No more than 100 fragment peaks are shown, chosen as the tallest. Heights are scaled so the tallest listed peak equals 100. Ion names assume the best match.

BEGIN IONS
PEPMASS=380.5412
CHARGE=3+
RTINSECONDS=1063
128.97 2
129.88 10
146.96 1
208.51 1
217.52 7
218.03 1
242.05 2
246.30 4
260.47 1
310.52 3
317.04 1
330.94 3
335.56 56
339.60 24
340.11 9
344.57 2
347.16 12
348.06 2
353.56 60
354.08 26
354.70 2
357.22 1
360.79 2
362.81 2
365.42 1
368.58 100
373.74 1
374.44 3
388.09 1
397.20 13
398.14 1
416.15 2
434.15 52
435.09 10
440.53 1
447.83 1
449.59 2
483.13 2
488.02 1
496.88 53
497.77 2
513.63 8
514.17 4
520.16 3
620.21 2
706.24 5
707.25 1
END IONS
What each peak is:
347.16,y3+ +TVK
434.15,y4+ +S
217.52,y4++
310.52,y5++ +W
513.63,y8++ +KDY
520.16,b4+
706.24,b5+ +W
353.56,b5++
397.20,b6++ +S
496.88,b8++ +TV
340.11,b3-NH3+
374.44,precursor-H2O+++
435.09,y4+ iso1
707.25,b5+ iso1
Best match: LKDYWSTVK
Match probability: 0.99
Alternatives: nothing close
Modified residues: none
Theoretical neutral mass: 1138.6023 Da
Mass error: -0.4 ppm
Cleavages seen: 5 of 8
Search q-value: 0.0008
Protein match: Apolipoprotein C-III (APOC3, P02656)
Organism: Homo sapiens
Measured neutral mass: 1138.602 Da
Cleavage: one end was not made by the enzyme
Order not fixed by the main ion series: K2-Y4, T7-V8

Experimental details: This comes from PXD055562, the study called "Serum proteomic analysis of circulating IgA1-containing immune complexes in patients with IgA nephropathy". organism=Homo sapiens. Protease: trypsin. Which instrument? LTQ Orbitrap Velos. Fragment m/z values are accurate only to about 0.5.